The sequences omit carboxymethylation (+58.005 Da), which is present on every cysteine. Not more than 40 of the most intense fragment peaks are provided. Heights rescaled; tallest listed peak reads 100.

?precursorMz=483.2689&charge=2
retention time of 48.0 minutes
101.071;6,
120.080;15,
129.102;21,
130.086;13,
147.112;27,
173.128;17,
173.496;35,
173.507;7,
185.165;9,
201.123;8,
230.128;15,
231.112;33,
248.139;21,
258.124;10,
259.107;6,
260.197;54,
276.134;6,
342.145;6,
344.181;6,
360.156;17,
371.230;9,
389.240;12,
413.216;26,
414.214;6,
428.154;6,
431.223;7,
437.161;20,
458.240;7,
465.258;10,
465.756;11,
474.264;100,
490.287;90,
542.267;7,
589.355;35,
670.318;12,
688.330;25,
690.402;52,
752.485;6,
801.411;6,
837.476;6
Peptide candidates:
  QFTVTELK	99%
Matched intensity: 72%; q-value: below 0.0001
Peak identities: 147.11 = y1; 260.20 = y2; 389.24 = y3; 490.29 = y4; 589.36 = y5; 690.40 = y6; 837.48 = y7; 276.13 = b2; 129.10 = y1-H2O; 130.09 = y1-NH3; 371.23 = y3-H2O; 258.12 = b2-H2O; 259.11 = b2-NH3; 360.16 = b3-NH3; 458.24 = b4-H2O; 688.33 = b6-H2O; 801.41 = b7-H2O; 101.07 = a1; 248.14 = a2; 474.26 = parent-H2O^2; 173.13 = internal TV-CO; 201.12 = internal TV; 344.18 = internal TEL; 120.08 = Imm-F

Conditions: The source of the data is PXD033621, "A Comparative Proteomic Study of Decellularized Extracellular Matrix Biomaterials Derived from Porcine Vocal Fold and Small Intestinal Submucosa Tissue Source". This one is from Sus scrofa. The sample: material: vocal fold; treatment: decellularized. The proteins were cleaved with trypsin. Spectra from Orbitrap Fusion.